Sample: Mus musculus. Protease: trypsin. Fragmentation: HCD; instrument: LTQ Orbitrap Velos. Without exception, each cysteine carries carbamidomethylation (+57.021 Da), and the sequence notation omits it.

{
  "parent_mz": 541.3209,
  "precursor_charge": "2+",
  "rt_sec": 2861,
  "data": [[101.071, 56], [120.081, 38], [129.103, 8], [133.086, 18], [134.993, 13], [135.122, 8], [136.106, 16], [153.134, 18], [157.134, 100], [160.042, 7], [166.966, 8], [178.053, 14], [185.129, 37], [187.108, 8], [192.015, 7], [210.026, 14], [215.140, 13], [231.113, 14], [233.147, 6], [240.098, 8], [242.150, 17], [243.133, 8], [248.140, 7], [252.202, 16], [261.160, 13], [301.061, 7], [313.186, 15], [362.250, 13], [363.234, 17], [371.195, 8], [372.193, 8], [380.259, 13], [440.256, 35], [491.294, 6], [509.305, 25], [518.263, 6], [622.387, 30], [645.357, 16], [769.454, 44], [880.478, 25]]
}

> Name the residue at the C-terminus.
Lysine (K)

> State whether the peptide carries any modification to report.
Yes, the peptide carries a heavy SILAC label on K9.

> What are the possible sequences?
ALQFLEQVK(+6) (confidence 0.99)

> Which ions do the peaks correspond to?
ion	m/z
y1	153.134
y2	252.202
y3	380.259
y4	509.305
y5	622.387
y6	769.454
b2	185.129
b3	313.186
y1-18	135.122
y1-17	136.106
y3-18	362.250
y3-17	363.234
y4-18	491.294
y7-17	880.478
y7-18(2+)	440.256
a2	157.134
int(LE-28)	215.140
int(LQ)	242.150
int(LE)	243.133
int(FL)	261.160
int(LEQ)	371.195
int(QFLE)	518.263
imm Q	101.071
imm F	120.081

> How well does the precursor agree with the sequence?
Theory gives m/z 541.3210; the error is then -0.2 ppm.

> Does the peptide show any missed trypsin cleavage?
None present.

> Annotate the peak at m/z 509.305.
m/z 509.305 is labelled y4, which refers to the last 4 residues (EQVK), charge 1+.

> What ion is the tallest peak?
mz=157.134; ion=a2; description=the first 2 residues (AL), charge 1+, minus CO